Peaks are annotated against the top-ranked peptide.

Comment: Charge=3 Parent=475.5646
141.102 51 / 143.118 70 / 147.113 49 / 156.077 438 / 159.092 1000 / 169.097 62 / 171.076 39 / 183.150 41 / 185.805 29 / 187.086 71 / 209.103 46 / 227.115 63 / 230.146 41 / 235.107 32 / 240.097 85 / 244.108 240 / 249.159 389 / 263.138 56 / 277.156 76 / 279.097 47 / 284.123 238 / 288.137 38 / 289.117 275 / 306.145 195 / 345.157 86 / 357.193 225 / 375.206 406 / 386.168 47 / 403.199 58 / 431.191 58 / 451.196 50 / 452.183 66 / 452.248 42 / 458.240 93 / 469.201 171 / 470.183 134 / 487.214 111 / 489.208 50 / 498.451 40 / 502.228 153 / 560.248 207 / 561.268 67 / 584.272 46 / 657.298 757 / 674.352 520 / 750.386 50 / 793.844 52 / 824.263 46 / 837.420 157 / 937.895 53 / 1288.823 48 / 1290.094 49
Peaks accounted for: 156.077 = y1, 227.115 = y2, 489.208 = y4, 560.248 = y5, 657.298 = y6, 386.168 = b3, 487.214 = b4, 584.272 = b5, 209.103 = y2-H2O, 240.097 = b2-NH3, 469.201 = b4-H2O, 470.183 = b4-NH3, 750.386 = b7-H2O, 284.123 = int. PAD, 431.191 = int. PADF, 502.228 = int. PADFA
Peptide: QQETPLAPADFAH (99%)
PTMs: none | Precursor mass error: -0.9 ppm | Share of listed intensity explained: 35% | Bonds covered: 8 of 12 | Protein match: Serine/threonine-protein kinase/endoribonuclease IRE2 (ERN2, Q76MJ5) | Position in protein: 462-474 | Species: Homo sapiens | Measured neutral mass: 1423.672 Da | Residues the ladder does not order: Q1-E3, L6-A7, D10-F11

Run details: Organism of origin: Homo sapiens. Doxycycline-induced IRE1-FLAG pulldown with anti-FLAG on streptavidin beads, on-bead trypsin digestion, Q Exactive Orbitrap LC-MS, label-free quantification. Recorded for this sample: strain: LS174T; material: colon epithelial cell line. Proteins were cut into peptides with trypsin. Spectra were acquired on Q Exactive. Processing: isotope clusters collapsed and converted to charge 1; other peaks left as measured.